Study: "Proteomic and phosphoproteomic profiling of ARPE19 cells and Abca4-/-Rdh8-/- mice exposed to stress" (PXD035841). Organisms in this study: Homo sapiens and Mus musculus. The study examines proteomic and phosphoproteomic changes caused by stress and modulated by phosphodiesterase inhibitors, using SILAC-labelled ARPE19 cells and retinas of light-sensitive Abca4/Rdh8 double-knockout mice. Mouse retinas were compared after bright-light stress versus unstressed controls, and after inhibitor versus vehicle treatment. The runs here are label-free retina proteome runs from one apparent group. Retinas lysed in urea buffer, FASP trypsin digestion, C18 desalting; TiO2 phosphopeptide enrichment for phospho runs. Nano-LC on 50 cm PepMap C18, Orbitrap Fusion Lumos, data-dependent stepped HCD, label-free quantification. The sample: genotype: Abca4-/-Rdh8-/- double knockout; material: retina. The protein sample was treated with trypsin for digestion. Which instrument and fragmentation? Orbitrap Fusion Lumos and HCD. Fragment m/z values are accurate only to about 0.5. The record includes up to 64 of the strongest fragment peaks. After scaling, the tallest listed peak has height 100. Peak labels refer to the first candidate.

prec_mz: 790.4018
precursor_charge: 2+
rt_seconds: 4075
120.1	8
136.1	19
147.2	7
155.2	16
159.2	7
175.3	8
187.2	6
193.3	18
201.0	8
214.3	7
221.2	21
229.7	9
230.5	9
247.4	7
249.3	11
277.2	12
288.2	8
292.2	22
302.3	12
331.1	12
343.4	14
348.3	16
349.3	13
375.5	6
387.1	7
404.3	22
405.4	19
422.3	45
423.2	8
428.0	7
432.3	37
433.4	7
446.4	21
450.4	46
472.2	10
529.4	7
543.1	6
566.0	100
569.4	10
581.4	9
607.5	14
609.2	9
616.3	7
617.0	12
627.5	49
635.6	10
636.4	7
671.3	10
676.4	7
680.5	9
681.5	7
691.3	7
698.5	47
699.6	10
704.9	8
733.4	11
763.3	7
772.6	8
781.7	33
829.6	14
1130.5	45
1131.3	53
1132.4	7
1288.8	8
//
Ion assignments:
- immonium F, 120.1
- immonium Y, 136.1
- y1, 175.3
- a2, 193.3
- b2, 221.2
- y2, 288.2
- b3, 292.2
- b4, 349.3
- a5, 422.3
- b5-H2O, 432.3
- b5-H2O iso1, 433.4
- b5, 450.4
- b6-H2O, 529.4
- y10++, 566.0
- y11-H2O++, 607.5
- y11++, 616.3
- y5, 627.5
- y6-H2O or y13++, 680.5
- y6, 698.5
- y6 iso1, 699.6
- b8-H2O, 733.4
- parent-H2O++, 781.7
- y7, 829.6
- y12, 1288.8
Proposed sequence: GYAGTPGFMAPELLR
Certainty: 0.99
Modifications: none
Chemical formula: C72H110N18O20S
Calculated mass: 1578.7864 Da
Mass error: +1.6 ppm
Share of listed intensity explained: 54%
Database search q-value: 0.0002
Source protein: Rhodopsin kinase GRK1 (Grk1, Q9WVL4)
Organism: Mus musculus
Precursor neutral mass: 1578.789 Da
Order not shown by the fragments: G1-Y2, P6-F8, P11-L13